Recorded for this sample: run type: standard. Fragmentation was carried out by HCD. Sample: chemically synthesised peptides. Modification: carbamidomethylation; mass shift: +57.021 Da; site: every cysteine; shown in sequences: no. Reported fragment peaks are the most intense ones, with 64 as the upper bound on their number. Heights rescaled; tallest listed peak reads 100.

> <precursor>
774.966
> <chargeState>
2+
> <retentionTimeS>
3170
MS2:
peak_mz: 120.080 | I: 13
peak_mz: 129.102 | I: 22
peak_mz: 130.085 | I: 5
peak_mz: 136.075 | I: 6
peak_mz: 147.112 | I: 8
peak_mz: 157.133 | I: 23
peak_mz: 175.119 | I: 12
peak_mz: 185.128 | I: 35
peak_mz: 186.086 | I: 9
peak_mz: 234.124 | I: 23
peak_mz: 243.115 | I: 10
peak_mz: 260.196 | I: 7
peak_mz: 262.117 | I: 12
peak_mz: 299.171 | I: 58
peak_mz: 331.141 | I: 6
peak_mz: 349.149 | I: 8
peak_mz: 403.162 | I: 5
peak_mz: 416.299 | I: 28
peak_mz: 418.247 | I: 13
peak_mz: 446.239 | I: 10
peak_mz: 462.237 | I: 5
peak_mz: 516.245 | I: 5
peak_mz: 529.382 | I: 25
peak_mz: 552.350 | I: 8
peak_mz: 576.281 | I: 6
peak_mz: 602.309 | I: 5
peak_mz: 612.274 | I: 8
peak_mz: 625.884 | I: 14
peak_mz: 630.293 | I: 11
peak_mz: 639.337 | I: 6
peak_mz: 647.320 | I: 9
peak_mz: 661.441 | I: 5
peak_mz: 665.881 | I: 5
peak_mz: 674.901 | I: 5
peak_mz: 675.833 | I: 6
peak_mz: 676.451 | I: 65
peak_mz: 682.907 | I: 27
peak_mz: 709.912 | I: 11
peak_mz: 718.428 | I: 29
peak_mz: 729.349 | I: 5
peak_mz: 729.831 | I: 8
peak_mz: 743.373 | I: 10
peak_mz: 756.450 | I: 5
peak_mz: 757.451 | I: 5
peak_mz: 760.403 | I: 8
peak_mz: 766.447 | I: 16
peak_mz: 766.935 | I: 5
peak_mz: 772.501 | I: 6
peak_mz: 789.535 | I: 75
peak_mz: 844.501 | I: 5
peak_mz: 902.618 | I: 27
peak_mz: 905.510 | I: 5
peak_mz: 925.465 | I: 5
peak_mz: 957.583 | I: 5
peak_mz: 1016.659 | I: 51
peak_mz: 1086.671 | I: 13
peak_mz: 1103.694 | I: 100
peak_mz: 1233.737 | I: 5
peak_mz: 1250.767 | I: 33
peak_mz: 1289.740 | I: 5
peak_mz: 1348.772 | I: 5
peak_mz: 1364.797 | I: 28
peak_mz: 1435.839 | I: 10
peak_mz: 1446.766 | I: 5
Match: IANFSNLIFLRLK, probability 0.99
Modifications: none; Bonds covered: 12 of 12; Residues the ladder does not order: none
Matched peaks: y1 147.11, y2 260.20, y3 416.30, y4 529.38, y5 676.45, y6 789.54, y7 902.62, y8 1016.66, y9 1103.69, y9^2 552.35, y10 1250.77, y10^2 625.88, y11 1364.80, y11^2 682.91, y12 1435.84, y12^2 718.43, b2 185.13, b3 299.17, b4 446.24, b6 647.32, b7 760.40, b11 1289.74, y1-H2O 129.10, y1-NH3 130.09, y6-NH3 772.50, y9-NH3 1086.67, y10-NH3 1233.74, y12-NH3^2 709.91, b5-NH3 516.25, b6-NH3 630.29, b7-NH3 743.37, a2 157.13, a4 418.25, prec-NH3^2 766.45, int AN 186.09, int NF-CO 234.12, int NF 262.12, int NFS-H2O 331.14, int NFS 349.15, int FSNL 462.24, F immonium 120.08